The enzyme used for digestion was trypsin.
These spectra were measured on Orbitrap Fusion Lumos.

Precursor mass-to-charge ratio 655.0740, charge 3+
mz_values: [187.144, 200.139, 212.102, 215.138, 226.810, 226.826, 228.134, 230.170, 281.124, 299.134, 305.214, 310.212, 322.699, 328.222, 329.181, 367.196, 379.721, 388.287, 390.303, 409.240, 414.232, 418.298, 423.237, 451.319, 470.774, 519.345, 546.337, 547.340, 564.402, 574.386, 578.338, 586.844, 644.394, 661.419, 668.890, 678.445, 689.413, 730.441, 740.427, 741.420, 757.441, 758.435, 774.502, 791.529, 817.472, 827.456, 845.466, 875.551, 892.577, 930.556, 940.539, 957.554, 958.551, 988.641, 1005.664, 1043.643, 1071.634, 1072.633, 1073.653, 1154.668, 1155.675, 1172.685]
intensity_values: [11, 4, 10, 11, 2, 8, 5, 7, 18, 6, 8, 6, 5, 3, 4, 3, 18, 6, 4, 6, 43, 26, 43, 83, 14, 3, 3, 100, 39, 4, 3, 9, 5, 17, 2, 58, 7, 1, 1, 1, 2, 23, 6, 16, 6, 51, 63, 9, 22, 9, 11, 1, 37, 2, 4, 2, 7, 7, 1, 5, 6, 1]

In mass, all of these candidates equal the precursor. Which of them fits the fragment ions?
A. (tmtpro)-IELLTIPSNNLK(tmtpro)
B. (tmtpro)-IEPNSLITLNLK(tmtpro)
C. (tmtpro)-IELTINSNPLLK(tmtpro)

(tmtpro)-IEPNSLITLNLK(tmtpro), listed as B. Matches among the b and y ions: 5 for A, 14 for B and 4 for C.

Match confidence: 99%
Assignments: 451.319 [y1], 564.402 [y2], 678.445 [y3], 791.529 [y4], 892.577 [y5], 1005.664 [y6], 418.298 [b1], 547.340 [b2], 644.394 [b3], 758.435 [b4], 845.466 [b5], 958.551 [b6], 1071.634 [b7], 1172.685 [b8], 661.419 [y3-NH3], 774.502 [y4-NH3], 875.551 [y5-NH3], 988.641 [y6-NH3], 740.427 [b4-H2O], 827.456 [b5-H2O], 940.539 [b6-H2O], 1154.668 [b8-H2O], 390.303 [a1], 519.345 [a2], 730.441 [a4], 817.472 [a5], 930.556 [a6], 1043.643 [a7], 187.144 [int IT-CO], 200.139 [int LN-CO], 212.102 [int PN], 215.138 [int IT], 228.134 [int LN], 281.124 [int PNS-H2O], 299.134 [int PNS], 310.212 [int LIT-H2O], 328.222 [int LIT], 329.181 [int TLN], 305.214 [tag ion], 1072.633 [b7 isotope], 1155.675 [b8-H2O isotope]